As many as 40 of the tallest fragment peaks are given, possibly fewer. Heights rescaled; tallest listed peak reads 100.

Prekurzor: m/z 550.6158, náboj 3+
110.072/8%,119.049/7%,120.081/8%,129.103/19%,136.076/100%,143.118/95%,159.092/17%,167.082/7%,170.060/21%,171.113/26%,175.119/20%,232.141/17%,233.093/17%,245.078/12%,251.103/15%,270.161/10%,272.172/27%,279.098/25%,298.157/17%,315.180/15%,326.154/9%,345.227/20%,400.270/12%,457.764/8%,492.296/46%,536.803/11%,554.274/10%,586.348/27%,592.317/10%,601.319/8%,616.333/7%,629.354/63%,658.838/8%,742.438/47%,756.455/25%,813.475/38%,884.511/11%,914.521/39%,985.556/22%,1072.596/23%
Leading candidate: AVYDQ[+0.9840]SATALHFLGR (0.99)
PTMs: deamidation on Q5
Formula: C74H112N20O23
Backbone bonds with an ion: 13 of 14
Protein: Angiotensinogen (AGT, P01019)
Residues: 454-468
Taxon: Homo sapiens
Precursor neutral mass: 1648.826 Da
Peak identities: 136.076 -> imm. Y; 143.118 -> a2; 629.354 -> y5; 742.438 -> y6; 492.296 -> y4; 914.521 -> y8; 813.475 -> y7; 171.113 -> b2; 279.098 -> int(YD); 1072.596 -> y10; 985.556 -> y9; 175.119 -> y1; 345.227 -> y3; 232.141 -> y2; 315.180 -> y5 2+; 251.103 -> int(YD-CO); 245.078 -> int(DQ[+0.9840]); 536.803 -> y10 2+; 592.317 -> y11-H2O 2+; 110.072 -> imm. H; 457.764 -> y8 2+; 120.081 -> imm. F; 601.319 -> y11 2+; 658.838 -> y12 2+

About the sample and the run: In terms of species, the sample is from Homo sapiens. The technique used to fragment the peptides was HCD.